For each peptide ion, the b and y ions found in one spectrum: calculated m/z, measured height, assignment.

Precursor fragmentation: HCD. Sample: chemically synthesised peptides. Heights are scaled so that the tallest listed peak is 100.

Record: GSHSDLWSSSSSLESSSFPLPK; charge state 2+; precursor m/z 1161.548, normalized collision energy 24
(1953.944 9) y18
(1868.793 15) b18
(1838.917 11) y17
(1725.833 57) y16
(1539.754 90) y15
(1460.629 21) b14
(1452.722 50) y14
(1365.690 35) y13
(1331.586 12) b13
(1278.658 22) y12
(1191.626 16) y11
(1131.470 9) b11
(1089.521 48) y20 2+
(1039.969 12) b20 2+
(991.509 24) y9
(957.406 21) b9
(870.374 35) b8
(862.467 21) y8
(783.342 100) b7
(775.435 14) y7
(601.371 15) y5
(597.263 67) b6
(484.179 32) b5
(454.302 63) y4
(369.152 13) b4
(282.120 14) b3
(244.166 54) y2

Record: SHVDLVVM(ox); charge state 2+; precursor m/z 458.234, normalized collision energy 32
(750.414 6) b7
(651.346 41) b6
(592.301 1) y5
(552.278 58) b5
(439.194 40) b4
(324.167 20) b3
(265.122 40) y2
(225.098 34) b2
(166.053 100) y1

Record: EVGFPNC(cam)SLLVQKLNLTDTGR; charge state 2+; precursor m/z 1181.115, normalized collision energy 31
(1929.022 17) y17
(1831.969 2) y16
(1717.927 2) y15
(1557.896 9) y14
(1470.864 6) y13
(1357.780 16) y12
(1244.696 20) y11
(1145.627 26) y10
(1117.535 5) b10
(1116.594 8) y20 2+
(1067.060 28) y19 2+
(1038.549 10) y18 2+
(1017.569 15) y9
(1004.451 3) b9
(965.015 100) y17 2+
(889.474 16) y8
(859.467 3) y15 2+
(776.390 13) y7
(662.347 6) y6
(549.263 8) y5
(448.215 5) y4
(433.208 3) b4
(333.188 20) y3
(286.140 10) b3
(229.118 3) b2
(175.119 5) y1

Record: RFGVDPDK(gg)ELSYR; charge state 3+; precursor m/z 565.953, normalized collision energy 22
(909.479 2) y6
(787.373 7) b7
(679.839 1) b11 2+
(667.341 12) y5
(636.323 5) b10 2+
(618.796 2) y9 2+
(579.781 6) b9 2+
(575.294 58) b5
(561.283 100) y8 2+
(538.298 12) y4
(515.259 5) b8 2+
(460.267 4) b4
(455.243 11) y6 2+
(425.214 9) y3
(338.182 2) y2
(175.119 2) y1

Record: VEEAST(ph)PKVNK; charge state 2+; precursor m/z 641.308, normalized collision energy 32
(1053.498 37) y9
(924.455 56) y8
(853.418 23) y7
(585.372 98) y5
(462.731 20) y8 2+
(429.198 26) b4
(358.161 31) b3
(229.118 100) b2
(147.113 37) y1

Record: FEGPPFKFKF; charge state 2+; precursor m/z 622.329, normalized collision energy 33
(1096.583 12) y9
(1078.572 9) b9
(967.540 87) y8
(950.477 17) b8
(910.519 39) y7
(813.466 86) y6
(716.413 17) y5
(569.345 20) y4
(548.795 15) y9 2+
(539.790 11) b9 2+
(484.274 37) y8 2+
(455.763 44) y7 2+
(441.250 11) y3
(407.237 11) y6 2+
(334.140 30) b3
(294.181 31) y2
(277.118 100) b2
(166.086 56) y1

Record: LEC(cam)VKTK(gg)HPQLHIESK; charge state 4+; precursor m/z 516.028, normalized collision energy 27
(951.526 2) y8
(829.970 2) y13 2+
(793.417 10) b12 2+
(780.436 4) y12 2+
(726.414 2) y6
(716.389 7) y11 2+
(665.865 1) y10 2+
(650.007 59) y15 3+
(639.000 2) b15 3+
(613.330 3) y5
(609.989 6) b14 3+
(606.993 100) y14 3+
(604.316 1) b9 2+
(555.790 7) b8 2+
(553.649 10) y13 3+
(544.796 2) y9 2+
(529.280 3) b12 3+
(520.627 7) y12 3+
(487.260 1) b7 2+
(477.928 2) y11 3+
(476.271 29) y4
(403.165 4) b3
(363.187 1) y3
(243.134 16) b2
(234.145 12) y2
(147.113 3) y1